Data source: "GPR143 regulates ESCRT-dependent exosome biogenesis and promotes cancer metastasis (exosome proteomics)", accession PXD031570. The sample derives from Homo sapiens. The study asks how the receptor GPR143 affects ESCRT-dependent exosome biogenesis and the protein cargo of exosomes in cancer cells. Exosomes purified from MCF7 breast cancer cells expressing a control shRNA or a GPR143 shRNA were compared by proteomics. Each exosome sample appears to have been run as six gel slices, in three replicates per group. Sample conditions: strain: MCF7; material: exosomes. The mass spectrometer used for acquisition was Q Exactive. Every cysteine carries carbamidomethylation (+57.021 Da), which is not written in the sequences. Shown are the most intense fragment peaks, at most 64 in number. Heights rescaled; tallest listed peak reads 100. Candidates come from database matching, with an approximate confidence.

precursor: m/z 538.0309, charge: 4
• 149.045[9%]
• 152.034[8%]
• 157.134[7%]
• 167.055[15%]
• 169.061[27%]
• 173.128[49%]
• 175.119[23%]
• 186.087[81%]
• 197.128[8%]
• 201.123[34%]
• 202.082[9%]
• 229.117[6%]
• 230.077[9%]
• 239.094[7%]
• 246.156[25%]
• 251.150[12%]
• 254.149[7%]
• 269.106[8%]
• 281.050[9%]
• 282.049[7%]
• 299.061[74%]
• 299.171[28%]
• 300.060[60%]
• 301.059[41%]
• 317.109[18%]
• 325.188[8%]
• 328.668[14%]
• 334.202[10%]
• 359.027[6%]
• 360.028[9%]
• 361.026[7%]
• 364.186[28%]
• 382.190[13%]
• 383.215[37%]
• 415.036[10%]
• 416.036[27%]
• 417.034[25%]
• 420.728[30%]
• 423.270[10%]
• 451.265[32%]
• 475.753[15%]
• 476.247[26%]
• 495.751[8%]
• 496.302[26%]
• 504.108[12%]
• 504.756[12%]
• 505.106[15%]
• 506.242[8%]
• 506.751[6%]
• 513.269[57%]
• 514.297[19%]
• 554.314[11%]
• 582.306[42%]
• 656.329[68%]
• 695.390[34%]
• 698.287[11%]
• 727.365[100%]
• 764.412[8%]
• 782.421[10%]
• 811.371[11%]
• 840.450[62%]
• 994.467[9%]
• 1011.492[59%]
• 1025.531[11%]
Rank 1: SLLHMISNDIGQLACLHAR (99%)
PTMs: only the fixed ones; Elemental formula: C91H153N29O27S2; Intensity explained: 67%; Bonds covered: 14 of 18; Taxon: Homo sapiens; Order not shown by the fragments: S1-L2, L3-H4, N8-D9, G11-Q12
Assigned peaks: a2 at 173.128, y1 at 175.119, GQ internal at 186.087, b2 at 201.123, SN internal at 202.082, DI internal at 229.117, ND internal at 230.077, y2 at 246.156, LH internal at 251.150, HM internal at 269.106, IGQ internal at 299.171, SND internal at 317.109, y5++ at 328.668, y6++ at 364.186, LHM internal at 382.190, y3 at 383.215, y7++ at 420.728, a4 at 423.270, b4 at 451.265, y8-NH3++ at 476.247, y4 at 496.302, y9-NH3++ at 504.756, y9++ at 513.269, a5 at 554.314, b5 at 582.306, y5 at 656.329, b6 at 695.390, y6 at 727.365, b7-H2O at 764.412, b7 at 782.421, y7 at 840.450, b9-NH3 at 994.467, b9 at 1011.492, y9 at 1025.531